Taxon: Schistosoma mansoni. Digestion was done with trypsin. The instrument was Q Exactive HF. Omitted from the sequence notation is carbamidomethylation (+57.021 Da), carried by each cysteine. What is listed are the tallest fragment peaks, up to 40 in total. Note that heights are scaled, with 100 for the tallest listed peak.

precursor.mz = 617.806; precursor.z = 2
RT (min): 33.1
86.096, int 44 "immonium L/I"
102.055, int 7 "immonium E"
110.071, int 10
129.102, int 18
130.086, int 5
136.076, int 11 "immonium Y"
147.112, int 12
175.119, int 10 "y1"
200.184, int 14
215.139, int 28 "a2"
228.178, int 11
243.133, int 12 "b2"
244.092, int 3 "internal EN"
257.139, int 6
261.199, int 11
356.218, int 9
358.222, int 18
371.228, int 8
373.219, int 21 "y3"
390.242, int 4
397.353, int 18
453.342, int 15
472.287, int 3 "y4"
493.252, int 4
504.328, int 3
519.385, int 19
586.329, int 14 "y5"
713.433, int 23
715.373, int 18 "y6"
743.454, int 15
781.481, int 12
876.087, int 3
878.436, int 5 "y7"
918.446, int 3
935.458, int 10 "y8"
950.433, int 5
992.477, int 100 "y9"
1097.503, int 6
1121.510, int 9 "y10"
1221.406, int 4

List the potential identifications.
LEGGYENVPTR
ID confidence: 99%
Other possibilities: none